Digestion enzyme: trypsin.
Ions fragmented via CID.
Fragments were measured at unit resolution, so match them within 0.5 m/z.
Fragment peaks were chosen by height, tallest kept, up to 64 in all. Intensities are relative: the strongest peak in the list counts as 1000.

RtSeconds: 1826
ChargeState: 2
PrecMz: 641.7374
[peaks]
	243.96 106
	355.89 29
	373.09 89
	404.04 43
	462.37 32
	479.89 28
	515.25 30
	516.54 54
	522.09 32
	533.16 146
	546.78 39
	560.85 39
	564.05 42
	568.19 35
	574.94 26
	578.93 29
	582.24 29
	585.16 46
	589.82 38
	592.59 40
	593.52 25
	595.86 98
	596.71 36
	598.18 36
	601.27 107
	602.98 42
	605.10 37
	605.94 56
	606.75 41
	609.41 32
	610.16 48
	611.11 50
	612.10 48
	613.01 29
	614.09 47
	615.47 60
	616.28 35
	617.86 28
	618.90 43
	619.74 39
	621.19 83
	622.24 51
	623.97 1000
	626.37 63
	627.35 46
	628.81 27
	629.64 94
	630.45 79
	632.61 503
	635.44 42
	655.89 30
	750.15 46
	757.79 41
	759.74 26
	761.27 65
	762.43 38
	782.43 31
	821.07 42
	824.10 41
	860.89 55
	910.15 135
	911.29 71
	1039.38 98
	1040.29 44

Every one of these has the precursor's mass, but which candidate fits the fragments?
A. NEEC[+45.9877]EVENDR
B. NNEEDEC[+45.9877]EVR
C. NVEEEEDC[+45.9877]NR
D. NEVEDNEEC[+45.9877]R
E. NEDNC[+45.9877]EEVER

A, namely NEEC[+45.9877]EVENDR.

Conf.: 0.99
Peak annotations:
y3+ 404.04
y4+ 533.16
y6+ 761.27
y7+ 910.15
y8+ 1039.38
b2+ 243.96
b3+ 373.09
b4+ 522.09
b6+ 750.15
y4-H2O+ 515.25
precursor-H2O++ 632.61
y6+ isotope 762.43
y7+ isotope 911.29
y8+ isotope 1040.29